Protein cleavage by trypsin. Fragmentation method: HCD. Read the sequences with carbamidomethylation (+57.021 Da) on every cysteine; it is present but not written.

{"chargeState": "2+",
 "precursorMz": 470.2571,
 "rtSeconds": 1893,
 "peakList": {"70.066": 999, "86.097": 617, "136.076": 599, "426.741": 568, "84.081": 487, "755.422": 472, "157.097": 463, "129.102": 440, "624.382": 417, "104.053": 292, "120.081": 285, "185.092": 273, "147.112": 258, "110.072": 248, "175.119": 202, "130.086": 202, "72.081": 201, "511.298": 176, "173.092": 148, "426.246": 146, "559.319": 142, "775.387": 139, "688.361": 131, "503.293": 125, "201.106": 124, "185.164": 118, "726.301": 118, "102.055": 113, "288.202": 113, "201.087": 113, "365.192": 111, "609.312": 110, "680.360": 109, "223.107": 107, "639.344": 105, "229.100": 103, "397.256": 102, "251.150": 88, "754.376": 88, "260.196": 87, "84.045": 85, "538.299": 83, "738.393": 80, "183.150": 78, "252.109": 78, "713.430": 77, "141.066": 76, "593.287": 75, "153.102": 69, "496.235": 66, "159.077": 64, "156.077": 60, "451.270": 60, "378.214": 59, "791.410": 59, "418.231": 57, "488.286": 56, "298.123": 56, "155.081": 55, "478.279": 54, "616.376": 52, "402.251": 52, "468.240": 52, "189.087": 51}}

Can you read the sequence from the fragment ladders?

Since the precursor at m/z 470.2571 has charge 2+, its neutral mass is 938.500 Da.

y ladder, read from the C-terminal end, beginning with water plus a proton (19.018):
y1 147.112: +128.094 = K
y2 260.196: +113.084 = L/I
y3 397.256: +137.060 = H
y4 511.298: +114.042 = N
y5 624.382: +113.084 = L/I
y6 755.422: +131.040 = M
Spacing between the final y ion and MH+: 184.08 = tentatively P + S, order unknown

Partial sequence: [184.08]MLNHLK. Leu and Ile weigh the same, so both are written L.

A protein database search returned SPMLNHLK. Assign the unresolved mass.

The gap of 184.08 is SP, calculated 184.085.
Peptide mass: 938.501 Da (calculated).

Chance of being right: 99%
Fragment ions:
  70.066 imm. P
  86.097 imm. L/I
  426.741 y7 2+
  84.081 imm. K-NH3
  755.422 y6
  157.097 a2
  129.102 y1-H2O
  624.382 y5
  104.053 imm. M
  185.092 b2
  147.112 y1
  110.072 imm. H
  130.086 y1-NH3
  511.298 y4
  775.387 b7-H2O
  201.106 int PM-CO
  365.192 int LNH
  229.100 int PM
  397.256 y3
  251.150 int HL
  260.196 y2
  738.393 y6-NH3
  252.109 int NH
  593.287 int PMLNH
  496.235 int MLNH
  378.214 y6 2+
  418.231 y7-NH3 2+
  298.123 b3-H2O
  478.279 int LNHL